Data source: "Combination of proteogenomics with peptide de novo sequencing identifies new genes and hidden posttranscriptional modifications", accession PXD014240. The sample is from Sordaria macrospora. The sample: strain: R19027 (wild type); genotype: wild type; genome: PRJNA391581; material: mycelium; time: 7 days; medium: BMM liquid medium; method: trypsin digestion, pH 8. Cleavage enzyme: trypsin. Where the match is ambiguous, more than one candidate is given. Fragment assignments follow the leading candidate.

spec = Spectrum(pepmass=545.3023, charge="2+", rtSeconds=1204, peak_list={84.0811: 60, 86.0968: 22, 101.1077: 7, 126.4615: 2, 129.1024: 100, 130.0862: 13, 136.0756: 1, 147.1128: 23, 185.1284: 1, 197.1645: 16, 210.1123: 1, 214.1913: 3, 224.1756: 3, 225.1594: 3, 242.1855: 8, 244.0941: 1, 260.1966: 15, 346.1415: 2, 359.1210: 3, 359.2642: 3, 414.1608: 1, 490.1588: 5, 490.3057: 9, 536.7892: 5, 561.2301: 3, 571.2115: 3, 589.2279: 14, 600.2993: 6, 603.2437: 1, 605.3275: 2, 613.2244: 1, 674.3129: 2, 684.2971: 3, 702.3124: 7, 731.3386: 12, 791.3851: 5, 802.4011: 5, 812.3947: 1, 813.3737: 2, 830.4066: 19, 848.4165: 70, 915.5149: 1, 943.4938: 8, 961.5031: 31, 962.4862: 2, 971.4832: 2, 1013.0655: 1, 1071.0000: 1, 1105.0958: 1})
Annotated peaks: y1 (147.11) | y2 (260.20) | y3 (359.26) | y4 (490.31) | y5 (605.33) | y8 (848.42) | y9 (961.50) | b2 (242.19) | b6 (600.30) | b7 (731.34) | b8 (830.41) | b9 (943.49) | y1-H2O (129.10) | y1-NH3 (130.09) | b2-H2O (224.18) | b2-NH3 (225.16) | b8-H2O (812.39) | b8-NH3 (813.37) | a1 (101.11) | a2 (214.19) | precursor-NH3^2 (536.79) | int(GGE) (244.09) | int(DMV) (346.14) | int(GGED) (359.12) | imm. K-NH3 (84.08) | imm. L/I (86.10)
Shortlist: {"KIGGEDMVIK": 0.99}
Elemental formula: C47H84N12O15S; Mass error: +0.1 ppm; Cleavages seen: 7 of 9; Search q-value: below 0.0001; Organism: Sordaria macrospora; Precursor neutral mass: 1088.590 Da